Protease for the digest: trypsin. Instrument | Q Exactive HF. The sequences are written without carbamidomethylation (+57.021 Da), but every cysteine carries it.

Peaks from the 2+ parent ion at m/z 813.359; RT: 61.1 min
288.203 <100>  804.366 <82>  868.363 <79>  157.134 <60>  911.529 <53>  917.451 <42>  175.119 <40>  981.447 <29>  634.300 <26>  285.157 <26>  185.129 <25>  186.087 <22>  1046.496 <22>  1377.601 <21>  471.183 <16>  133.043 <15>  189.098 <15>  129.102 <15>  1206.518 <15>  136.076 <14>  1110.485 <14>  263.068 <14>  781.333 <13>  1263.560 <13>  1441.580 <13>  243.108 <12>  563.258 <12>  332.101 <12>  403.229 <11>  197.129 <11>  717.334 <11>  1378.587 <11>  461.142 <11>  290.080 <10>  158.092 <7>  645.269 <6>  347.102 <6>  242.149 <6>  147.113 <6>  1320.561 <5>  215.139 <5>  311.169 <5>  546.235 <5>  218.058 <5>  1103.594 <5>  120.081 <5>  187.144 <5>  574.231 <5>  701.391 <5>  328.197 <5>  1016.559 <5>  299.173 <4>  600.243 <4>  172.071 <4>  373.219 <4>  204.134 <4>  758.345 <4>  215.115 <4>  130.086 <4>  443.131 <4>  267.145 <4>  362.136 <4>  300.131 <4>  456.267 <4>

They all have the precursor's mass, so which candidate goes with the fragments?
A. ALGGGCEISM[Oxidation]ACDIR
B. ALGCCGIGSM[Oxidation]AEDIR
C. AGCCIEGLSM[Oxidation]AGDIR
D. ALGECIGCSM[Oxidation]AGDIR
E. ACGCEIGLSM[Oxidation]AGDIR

A - ALGGGCEISM[Oxidation]ACDIR. Counting the matched b and y ions gives 15 for A, 6 for B, 3 for C, 6 for D and 3 for E.

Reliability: 0.99
Interpreted peaks:
mz,ion
175.119,y1
288.203,y2
403.229,y3
563.258,y4
634.300,y5
781.333,y6
868.363,y7
981.447,y8
1110.485,y9
1441.580,y13
185.129,b2
242.149,b3
299.173,b4
645.269,b7
758.345,b8
158.092,y1-NH3
546.235,y4-NH3
717.334,y6-CH4SO
917.451,y8-CH4SO
1046.496,y9-CH4SO
1206.518,y10-CH4SO
1320.561,y12-CH4SO
1377.601,y13-CH4SO
157.134,a2
804.366,precursor-H2O 2+
172.071,int(GGG)
218.058,int(GC)
285.157,int(LGGG)
290.080,int(CE)
332.101,int(GGGC)
347.102,int(GCE)
133.043,immonium C(cam)
1378.587,y13-CH4SO isotope